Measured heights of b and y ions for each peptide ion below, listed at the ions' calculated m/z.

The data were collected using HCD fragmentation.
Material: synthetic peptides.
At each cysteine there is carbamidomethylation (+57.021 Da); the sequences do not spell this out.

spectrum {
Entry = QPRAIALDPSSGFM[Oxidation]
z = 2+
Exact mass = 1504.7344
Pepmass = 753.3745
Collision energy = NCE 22
> 166.053 450 "y1+"
> 313.122 260 "y2+"
> 370.143 210 "y3+"
> 382.220 10 "b3+"
> 453.257 10 "b4+"
> 457.175 280 "y4+"
> 544.207 30 "y5+"
> 566.341 120 "b5+"
> 597.317 90 "b12++"
> 637.378 70 "b6+"
> 641.260 999 "y6+"
> 670.852 170 "b13++"
> 689.345 30 "y13++"
> 750.462 310 "b7+"
> 756.287 400 "y7+"
> 865.489 649 "b8+"
> 869.371 40 "y8+"
> 940.408 120 "y9+"
> 962.542 20 "b9+"
> 1049.574 120 "b10+"
> 1136.606 130 "b11+"
> 1193.627 120 "b12+"
> 1340.696 120 "b13+"
}

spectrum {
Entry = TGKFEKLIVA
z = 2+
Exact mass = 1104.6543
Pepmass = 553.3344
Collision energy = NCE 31
> 159.076 170 "b2+"
> 189.123 999 "y2+"
> 287.171 190 "b3+"
> 302.207 50 "y3+"
> 346.192 30 "b6++"
> 402.734 300 "b7++"
> 434.240 270 "b4+"
> 459.276 629 "b8++"
> 474.300 160 "y8++"
> 502.811 60 "y9++"
> 508.811 350 "b9++"
> 543.386 80 "y5+"
> 563.282 290 "b5+"
> 672.429 100 "y6+"
> 691.377 250 "b6+"
> 804.461 609 "b7+"
> 819.497 160 "y7+"
> 917.545 539 "b8+"
> 1016.614 30 "b9+"
}

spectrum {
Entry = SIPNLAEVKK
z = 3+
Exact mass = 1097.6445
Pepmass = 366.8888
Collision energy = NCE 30
> 147.113 629 "y1+"
> 187.642 150 "y3++"
> 201.123 659 "b2+"
> 275.208 529 "y2+"
> 344.224 60 "y6++"
> 374.276 380 "y3+"
> 401.245 100 "y7++"
> 449.771 929 "y8++"
> 503.319 280 "y4+"
> 574.356 779 "y5+"
> 596.340 30 "b6+"
> 687.440 719 "y6+"
> 801.483 999 "y7+"
}

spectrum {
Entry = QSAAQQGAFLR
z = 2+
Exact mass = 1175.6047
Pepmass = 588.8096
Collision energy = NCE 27
> 175.119 180 "y1+"
> 216.098 270 "b2+"
> 287.135 170 "b3+"
> 288.203 160 "y2+"
> 346.198 20 "y6++"
> 358.172 240 "b4+"
> 410.227 110 "y7++"
> 435.271 300 "y3+"
> 445.746 80 "y8++"
> 481.264 50 "y9++"
> 486.231 80 "b5+"
> 506.309 120 "y4+"
> 524.780 30 "y10++"
> 563.330 999 "y5+"
> 614.289 30 "b6+"
> 691.389 799 "y6+"
> 819.447 430 "y7+"
> 890.484 300 "y8+"
> 961.521 330 "y9+"
> 1048.553 100 "y10+"
}

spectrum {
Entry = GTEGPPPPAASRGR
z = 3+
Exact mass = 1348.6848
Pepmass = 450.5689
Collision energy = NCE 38
> 159.076 120 "b2+"
> 175.119 30 "y1+"
> 232.140 20 "y2+"
> 288.119 20 "b3+"
> 309.178 10 "y6++"
> 345.140 20 "b4+"
> 357.704 420 "y7++"
> 406.230 999 "y8++"
> 454.757 759 "y9++"
> 503.283 120 "y10++"
> 531.794 220 "y11++"
> 546.311 20 "y5+"
> 596.315 50 "y12++"
> 617.348 30 "y6+"
> 714.401 250 "y7+"
> 811.453 310 "y8+"
> 908.506 170 "y9+"
}

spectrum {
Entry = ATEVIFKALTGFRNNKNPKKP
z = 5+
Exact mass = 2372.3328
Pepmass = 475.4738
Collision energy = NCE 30
> 116.071 999 "y1+"
> 173.092 390 "b2+"
> 235.160 130 "y4++"
> 244.166 400 "y2+"
> 292.182 100 "y5++"
> 302.135 70 "b3+"
> 372.261 80 "y3+"
> 401.203 70 "b4+"
> 467.597 150 "y12+++"
> 469.313 410 "y4+"
> 505.291 100 "y13+++"
> 514.287 30 "b5+"
> 528.970 130 "y14+++"
> 566.324 130 "b11++"
> 571.669 320 "y15+++"
> 583.356 140 "y5+"
> 620.692 729 "y16+++"
> 639.858 70 "b12++"
> 650.368 200 "y11++"
> 658.386 370 "y17+++"
> 691.409 519 "y18+++"
> 700.891 370 "y12++"
> 734.423 60 "y19+++"
> 753.430 30 "b20+++"
> 757.434 190 "y13++"
> 792.952 430 "y14++"
> 857.000 140 "y15++"
> 860.488 60 "b8+"
> 930.534 160 "y16++"
}

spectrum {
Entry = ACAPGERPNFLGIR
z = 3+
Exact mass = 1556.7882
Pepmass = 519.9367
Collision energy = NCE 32
> 175.119 40 "y1+"
> 232.075 160 "b2+"
> 303.112 30 "b3+"
> 345.224 10 "y3+"
> 486.791 30 "y8++"
> 579.823 80 "y10++"
> 628.349 999 "y11++"
> 663.867 579 "y12++"
> 743.883 30 "y13++"
> 816.473 40 "y7+"
}

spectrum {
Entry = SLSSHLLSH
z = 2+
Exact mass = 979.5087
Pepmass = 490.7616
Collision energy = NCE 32
> 156.077 999 "y1+"
> 201.123 490 "b2+"
> 243.109 440 "y2+"
> 288.155 80 "b3+"
> 303.672 300 "y5++"
> 347.188 200 "y6++"
> 356.193 300 "y3+"
> 390.704 609 "y7++"
> 447.246 200 "y8++"
> 469.277 320 "y4+"
> 512.246 150 "b5+"
> 606.336 250 "y5+"
> 625.330 380 "b6+"
> 693.368 200 "y6+"
> 738.414 90 "b7+"
> 780.400 649 "y7+"
> 825.446 60 "b8+"
> 893.484 10 "y8+"
}

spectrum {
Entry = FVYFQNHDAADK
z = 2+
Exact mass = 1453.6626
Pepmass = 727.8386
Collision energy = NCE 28
> 147.113 130 "y1+"
> 247.144 549 "b2+"
> 262.140 150 "y2+"
> 333.177 60 "y3+"
> 404.214 160 "y4+"
> 410.207 230 "b3+"
> 449.704 50 "y8++"
> 519.241 100 "y5+"
> 523.239 250 "y9++"
> 557.276 40 "b4+"
> 604.770 999 "y10++"
> 654.304 190 "y11++"
> 656.300 170 "y6+"
> 770.343 270 "y7+"
> 898.401 310 "y8+"
> 1045.470 579 "y9+"
> 1051.463 90 "b8+"
> 1122.500 60 "b9+"
> 1193.537 90 "b10+"
> 1208.533 869 "y10+"
> 1307.601 30 "y11+"
> 1308.564 130 "b11+"
}

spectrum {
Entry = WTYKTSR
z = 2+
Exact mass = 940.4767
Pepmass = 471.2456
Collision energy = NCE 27
> 175.119 60 "y1+"
> 246.150 10 "y4++"
> 262.151 50 "y2+"
> 288.134 280 "b2+"
> 327.682 200 "y5++"
> 363.199 320 "y3+"
> 378.206 380 "y6++"
> 451.198 10 "b3+"
> 491.294 350 "y4+"
> 654.357 999 "y5+"
> 755.405 480 "y6+"
}